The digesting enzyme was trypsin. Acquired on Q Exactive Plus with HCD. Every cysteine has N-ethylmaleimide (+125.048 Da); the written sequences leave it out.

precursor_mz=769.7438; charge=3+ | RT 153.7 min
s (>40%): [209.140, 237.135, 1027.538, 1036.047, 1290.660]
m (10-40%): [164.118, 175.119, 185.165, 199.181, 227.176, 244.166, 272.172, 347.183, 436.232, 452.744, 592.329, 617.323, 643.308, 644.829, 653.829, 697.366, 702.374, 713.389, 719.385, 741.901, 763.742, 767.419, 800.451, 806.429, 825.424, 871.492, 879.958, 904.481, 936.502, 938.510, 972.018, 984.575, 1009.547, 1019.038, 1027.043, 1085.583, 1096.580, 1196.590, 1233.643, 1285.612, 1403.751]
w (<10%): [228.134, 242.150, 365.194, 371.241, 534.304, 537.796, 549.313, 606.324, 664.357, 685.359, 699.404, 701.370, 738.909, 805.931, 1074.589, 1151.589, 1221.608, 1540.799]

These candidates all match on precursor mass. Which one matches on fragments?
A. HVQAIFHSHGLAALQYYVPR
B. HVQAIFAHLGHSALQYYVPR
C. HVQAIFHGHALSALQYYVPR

The answer is B. Count of matched b and y ions: 21 for A, 34 for B and 24 for C.

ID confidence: confident
Matched peaks: y1 (175.119), a2 (209.140), int(VQ) (228.134), b2 (237.135), int(LQ) (242.150), y2 (272.172), b3-H2O (347.183), b3 (365.194), y3 (371.241), b4 (436.232), b8(2+) (452.744), y4 (534.304), b10(2+) (537.796), b5 (549.313), b11(2+) (606.324), y10(2+) (617.323), b13(2+) (685.359), y5 (697.366), y12(2+) (702.374), b14(2+) (741.901), precursor-H2O(3+) (763.742), b7 (767.419), b15(2+) (805.931), y14(2+) (806.429), y6 (825.424), y15(2+) (879.958), b8 (904.481), y16(2+) (936.502), y7 (938.510), y17(2+) (972.018), y8 (1009.547), y18-H2O(2+) (1027.043), y18-NH3(2+) (1027.538), y18(2+) (1036.047), b10 (1074.589), y19(2+) (1085.583), y9 (1096.580), y10 (1233.643), y11 (1290.660), y12 (1403.751), y13 (1540.799)